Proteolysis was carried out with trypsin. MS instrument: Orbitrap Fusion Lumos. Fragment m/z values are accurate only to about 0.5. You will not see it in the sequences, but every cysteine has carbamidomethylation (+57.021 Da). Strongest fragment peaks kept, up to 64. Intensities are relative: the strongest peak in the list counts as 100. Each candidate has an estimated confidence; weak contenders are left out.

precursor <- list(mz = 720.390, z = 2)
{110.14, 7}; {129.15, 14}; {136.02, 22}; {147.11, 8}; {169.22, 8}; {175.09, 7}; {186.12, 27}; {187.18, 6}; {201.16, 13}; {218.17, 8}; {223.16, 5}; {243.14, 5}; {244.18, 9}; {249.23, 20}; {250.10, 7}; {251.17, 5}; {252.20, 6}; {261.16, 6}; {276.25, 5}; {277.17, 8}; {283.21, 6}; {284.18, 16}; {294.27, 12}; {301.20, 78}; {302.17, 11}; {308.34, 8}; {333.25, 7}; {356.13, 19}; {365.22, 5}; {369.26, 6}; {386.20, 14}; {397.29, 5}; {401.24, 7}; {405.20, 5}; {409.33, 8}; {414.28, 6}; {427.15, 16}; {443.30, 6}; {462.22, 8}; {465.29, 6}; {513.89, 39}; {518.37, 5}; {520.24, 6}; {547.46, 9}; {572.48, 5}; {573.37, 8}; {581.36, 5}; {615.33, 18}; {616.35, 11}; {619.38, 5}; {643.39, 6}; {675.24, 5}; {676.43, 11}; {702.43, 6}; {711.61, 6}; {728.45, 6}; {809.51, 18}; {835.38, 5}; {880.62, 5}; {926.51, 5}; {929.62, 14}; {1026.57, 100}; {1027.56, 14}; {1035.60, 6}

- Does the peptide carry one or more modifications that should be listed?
  No, none.

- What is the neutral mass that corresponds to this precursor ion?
  A neutral mass of 1438.765 Da follows from (m/z − 1.00728) × 2.

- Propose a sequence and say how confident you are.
  GQDIPPATITLDAK 0.99

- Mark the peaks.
  1026.57 [y10]; 301.20 [b3]; 513.89 [y10++]; 186.12 [b2]; 284.18 [b3-NH3]; 386.20 [a4]; 1027.56 [y10 isotope]; 929.62 [y9]; 129.15 [y1-H2O]; 201.16 [y2-NH3]; 547.46 [y5]; 169.22 [b2-NH3]; 147.11 [y1]; 218.17 [y2]; 333.25 [y3]; 283.21 [b3-H2O]; 414.28 [b4]; 711.61 [precursor-H2O++]; 465.29 [y9++]; 643.39 [y6-NH3]; 397.29 [b4-NH3]

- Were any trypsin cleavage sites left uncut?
  Missed sites: 0.

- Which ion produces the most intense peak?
  That's y10 at m/z 1026.57, in other words the last 10 residues (PPATITLDAK), charge 1+.